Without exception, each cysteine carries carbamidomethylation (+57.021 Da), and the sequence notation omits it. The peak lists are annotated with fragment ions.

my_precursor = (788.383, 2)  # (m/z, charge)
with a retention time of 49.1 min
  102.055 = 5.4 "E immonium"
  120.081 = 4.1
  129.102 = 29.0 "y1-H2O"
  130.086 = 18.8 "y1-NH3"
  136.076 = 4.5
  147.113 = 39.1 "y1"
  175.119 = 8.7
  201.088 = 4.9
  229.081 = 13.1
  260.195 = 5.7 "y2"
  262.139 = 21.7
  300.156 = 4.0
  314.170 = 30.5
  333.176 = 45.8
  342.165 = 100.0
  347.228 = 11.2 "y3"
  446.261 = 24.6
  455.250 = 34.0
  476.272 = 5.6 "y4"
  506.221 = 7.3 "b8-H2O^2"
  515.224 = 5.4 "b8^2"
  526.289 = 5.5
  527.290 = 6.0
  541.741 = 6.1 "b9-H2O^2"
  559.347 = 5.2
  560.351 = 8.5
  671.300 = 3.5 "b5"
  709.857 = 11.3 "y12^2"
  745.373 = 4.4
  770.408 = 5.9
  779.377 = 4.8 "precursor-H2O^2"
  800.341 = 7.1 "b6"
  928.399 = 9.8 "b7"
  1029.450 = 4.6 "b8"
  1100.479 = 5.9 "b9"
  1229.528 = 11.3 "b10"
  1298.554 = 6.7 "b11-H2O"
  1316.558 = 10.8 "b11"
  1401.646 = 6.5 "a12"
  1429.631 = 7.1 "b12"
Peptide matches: {"(+27.99)-ELRDEEQTAESIK": "45%"}

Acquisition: The sample originates from Homo sapiens. VCaP cells lysed in 5% SDS, trypsin digestion (S-trap), high-pH reverse phase fractionation into 6 fractions, 2 h nanoLC-MS/MS on Q Exactive Plus, label-free quantification with MaxQuant. Sample conditions: strain: VCaP; material: prostate cancer cell line. Digestion was done with trypsin. The fragmentation method was HCD, and the measurements were made on Q Exactive Plus.